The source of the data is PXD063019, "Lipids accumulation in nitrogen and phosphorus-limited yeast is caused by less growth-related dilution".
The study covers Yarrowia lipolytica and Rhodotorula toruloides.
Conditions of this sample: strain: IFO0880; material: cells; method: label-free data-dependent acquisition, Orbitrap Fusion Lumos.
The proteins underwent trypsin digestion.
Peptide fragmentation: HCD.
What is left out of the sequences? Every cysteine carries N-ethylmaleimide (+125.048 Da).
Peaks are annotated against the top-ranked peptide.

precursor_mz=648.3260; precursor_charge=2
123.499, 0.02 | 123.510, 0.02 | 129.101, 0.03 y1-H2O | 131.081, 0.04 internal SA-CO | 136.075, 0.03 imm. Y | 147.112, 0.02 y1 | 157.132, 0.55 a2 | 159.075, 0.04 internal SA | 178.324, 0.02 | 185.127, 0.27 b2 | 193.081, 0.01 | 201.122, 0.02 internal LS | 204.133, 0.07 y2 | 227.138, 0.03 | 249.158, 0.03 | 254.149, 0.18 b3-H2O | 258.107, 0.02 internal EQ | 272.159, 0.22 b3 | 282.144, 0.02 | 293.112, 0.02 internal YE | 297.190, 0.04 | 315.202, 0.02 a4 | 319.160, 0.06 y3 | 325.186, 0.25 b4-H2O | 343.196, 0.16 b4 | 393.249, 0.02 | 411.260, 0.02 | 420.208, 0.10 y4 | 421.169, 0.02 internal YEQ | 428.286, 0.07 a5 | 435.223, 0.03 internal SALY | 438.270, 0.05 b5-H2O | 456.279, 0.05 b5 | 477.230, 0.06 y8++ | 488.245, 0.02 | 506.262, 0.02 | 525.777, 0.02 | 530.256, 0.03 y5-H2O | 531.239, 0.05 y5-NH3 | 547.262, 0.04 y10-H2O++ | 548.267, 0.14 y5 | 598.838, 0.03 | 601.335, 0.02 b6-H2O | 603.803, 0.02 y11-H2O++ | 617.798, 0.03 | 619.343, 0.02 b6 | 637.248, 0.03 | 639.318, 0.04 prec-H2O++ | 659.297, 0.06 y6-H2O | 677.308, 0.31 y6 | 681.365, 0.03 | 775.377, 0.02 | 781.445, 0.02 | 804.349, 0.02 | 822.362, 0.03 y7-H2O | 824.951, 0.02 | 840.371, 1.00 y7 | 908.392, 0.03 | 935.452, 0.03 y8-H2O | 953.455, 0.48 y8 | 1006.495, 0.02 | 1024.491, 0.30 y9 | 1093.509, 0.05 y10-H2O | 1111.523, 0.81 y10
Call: ALSALYEQTDGK (prob. 99%)
Mods: none | Monoisotopic mass: 1294.6405 Da | Bond coverage: 10 of 11 | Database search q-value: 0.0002 | Neutral mass: 1294.637 Da | Order not fixed by the main ion series: A1-L2